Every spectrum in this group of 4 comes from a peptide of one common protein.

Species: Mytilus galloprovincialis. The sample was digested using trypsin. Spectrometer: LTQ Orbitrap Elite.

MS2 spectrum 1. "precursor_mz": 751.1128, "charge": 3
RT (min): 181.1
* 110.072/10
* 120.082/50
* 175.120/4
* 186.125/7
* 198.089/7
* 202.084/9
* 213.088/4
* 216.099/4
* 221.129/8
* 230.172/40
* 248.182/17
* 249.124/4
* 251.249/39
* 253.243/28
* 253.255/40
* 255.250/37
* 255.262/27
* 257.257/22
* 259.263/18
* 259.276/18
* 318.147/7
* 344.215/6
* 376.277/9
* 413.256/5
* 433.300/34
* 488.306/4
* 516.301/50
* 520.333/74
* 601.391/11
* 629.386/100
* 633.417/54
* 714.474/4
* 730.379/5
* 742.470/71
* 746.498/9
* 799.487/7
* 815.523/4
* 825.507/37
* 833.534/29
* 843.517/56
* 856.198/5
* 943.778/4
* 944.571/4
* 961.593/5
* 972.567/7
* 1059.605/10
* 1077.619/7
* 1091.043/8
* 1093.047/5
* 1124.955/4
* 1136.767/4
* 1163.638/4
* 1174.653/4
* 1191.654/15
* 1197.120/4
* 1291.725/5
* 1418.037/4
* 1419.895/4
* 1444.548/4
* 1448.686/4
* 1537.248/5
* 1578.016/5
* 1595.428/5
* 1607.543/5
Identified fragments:
120.082  Imm-F
198.089  internal QS-H2O
202.084  internal SN
216.099  internal QS
221.129  internal TF-CO
230.172  cleaved tag
249.124  internal TF
344.215  b1
376.277  y1
433.300  y2
488.306  a3
516.301  b3
520.333  y3
601.391  a4
629.386  b4
633.417  y4
714.474  a5
742.470  b5
746.498  y5
815.523  y6-H2O
825.507  b6-H2O
833.534  y6
843.517  b6
944.571  y7-NH3
961.593  y7
1059.605  b8-H2O
1077.619  b8
1191.654  b9
Suggested sequence: (tmt)-NTALLTFSNVQSLISGK(tmt) (99%)

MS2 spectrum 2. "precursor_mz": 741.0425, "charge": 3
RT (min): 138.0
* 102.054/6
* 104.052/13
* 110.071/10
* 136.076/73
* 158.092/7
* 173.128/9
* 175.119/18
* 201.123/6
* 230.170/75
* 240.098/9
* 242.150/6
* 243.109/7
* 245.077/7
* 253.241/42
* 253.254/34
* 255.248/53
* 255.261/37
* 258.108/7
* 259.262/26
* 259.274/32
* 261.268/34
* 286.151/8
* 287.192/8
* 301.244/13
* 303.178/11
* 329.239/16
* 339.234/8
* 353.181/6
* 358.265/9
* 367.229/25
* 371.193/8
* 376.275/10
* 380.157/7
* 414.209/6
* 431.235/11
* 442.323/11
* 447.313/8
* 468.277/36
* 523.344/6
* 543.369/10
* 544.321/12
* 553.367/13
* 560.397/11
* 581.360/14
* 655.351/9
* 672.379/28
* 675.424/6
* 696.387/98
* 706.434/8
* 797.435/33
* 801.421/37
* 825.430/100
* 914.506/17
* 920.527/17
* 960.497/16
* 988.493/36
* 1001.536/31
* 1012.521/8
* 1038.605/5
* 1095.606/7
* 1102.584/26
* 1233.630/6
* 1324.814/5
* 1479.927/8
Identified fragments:
102.054  Imm-E
104.052  Imm-M
110.071  Imm-H
136.076  Imm-Y
158.092  y1-NH3
173.128  internal SL-CO
175.119  y1
201.123  internal SL
230.170  cleaved tag
240.098  internal EQ-H2O
242.150  internal QL
245.077  internal DE
258.108  internal EQ
286.151  y2-NH3
303.178  y2
339.234  a1
353.181  internal LEQ-H2O
367.229  b1
371.193  internal LEQ
414.209  y3-NH3
431.235  y3
468.277  b2
544.321  y4
553.367  a3
581.360  b3
655.351  y5-NH3
672.379  y5
696.387  b4
797.435  a5
801.421  y6
825.430  b5
914.506  y7
960.497  a6
988.493  b6
1001.536  y8
1102.584  y9
1233.630  y10
Suggested sequence: (tmt)-HTIDEYMTSLEQLQQR (99%)

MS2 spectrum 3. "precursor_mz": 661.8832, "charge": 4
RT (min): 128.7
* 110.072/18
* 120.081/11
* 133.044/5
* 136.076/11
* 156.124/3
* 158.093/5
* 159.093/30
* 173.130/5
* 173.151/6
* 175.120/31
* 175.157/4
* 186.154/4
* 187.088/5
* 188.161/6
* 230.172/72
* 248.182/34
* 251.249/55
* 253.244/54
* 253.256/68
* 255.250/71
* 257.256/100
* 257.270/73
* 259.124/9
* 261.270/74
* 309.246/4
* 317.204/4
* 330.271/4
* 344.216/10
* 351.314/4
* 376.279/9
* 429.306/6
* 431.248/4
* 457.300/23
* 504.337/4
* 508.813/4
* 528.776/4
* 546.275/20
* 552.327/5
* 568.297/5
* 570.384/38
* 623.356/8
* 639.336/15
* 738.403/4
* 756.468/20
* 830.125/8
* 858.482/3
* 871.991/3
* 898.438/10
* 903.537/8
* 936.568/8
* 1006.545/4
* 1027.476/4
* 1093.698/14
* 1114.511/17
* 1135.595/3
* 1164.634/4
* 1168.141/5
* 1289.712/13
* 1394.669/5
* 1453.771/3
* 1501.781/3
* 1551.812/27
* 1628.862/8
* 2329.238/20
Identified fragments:
120.081  Imm-F
136.076  Imm-Y
158.093  y1-NH3
175.120  y1
230.172  cleaved tag
317.204  b1
431.248  b2
508.813  b5++
546.275  b3
552.327  b6++
623.356  y5
903.537  b4
1093.698  y7
1289.712  b8
1551.812  b10
Suggested sequence: (tmt)-SNDK(tmt)LSADFDIK(tmt)YLTAR (99%)
Likely interfering peptide: (tmt)-NIIWISEC(cam)VAQQHR (3+, m/z 661.69): b2 457.300, y4 568.297, b3 570.384, y5 639.336, y6 738.403, b4 756.468, y7 898.438, y8 1027.476, y9 1114.511

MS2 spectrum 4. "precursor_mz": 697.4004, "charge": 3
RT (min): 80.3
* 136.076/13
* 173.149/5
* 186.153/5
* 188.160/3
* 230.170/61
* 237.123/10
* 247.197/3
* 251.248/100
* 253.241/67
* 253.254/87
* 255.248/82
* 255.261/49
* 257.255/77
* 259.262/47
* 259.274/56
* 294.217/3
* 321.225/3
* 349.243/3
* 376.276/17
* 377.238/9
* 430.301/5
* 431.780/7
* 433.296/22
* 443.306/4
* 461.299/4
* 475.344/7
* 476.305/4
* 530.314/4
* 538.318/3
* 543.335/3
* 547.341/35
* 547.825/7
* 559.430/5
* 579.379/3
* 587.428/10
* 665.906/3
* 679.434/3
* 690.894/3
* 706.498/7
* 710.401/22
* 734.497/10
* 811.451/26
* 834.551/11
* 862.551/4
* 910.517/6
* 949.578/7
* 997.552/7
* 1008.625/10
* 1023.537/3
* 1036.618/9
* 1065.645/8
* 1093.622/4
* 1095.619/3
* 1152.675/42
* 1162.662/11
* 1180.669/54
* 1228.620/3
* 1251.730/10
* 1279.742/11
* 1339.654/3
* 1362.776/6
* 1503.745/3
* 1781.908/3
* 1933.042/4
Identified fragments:
136.076  Imm-Y
230.170  cleaved tag
294.217  b1++
376.276  y1
431.780  b3++
433.296  y2
530.314  y3-NH3
538.318  b6-H2O++
547.341  y3
559.430  a1
587.428  b1
690.894  b9++
706.498  a2
710.401  y4
734.497  b2
811.451  y5
834.551  a3
862.551  b3
910.517  y6
949.578  b4
997.552  y7
1008.625  a5
1036.618  b5
1065.645  a6
1093.622  b6
1152.675  a7
1162.662  b7-H2O
1180.669  b7
1228.620  y10
1279.742  b8
1339.654  y11-NH3
1362.776  b9-H2O
1503.745  y12
Suggested sequence: (tmt)-K(tmt)FQSSGSVTYNGK(tmt) (99%)

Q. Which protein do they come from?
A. VWFD domain-containing protein (MGAL_10B092382A, A0A8B6HNF8).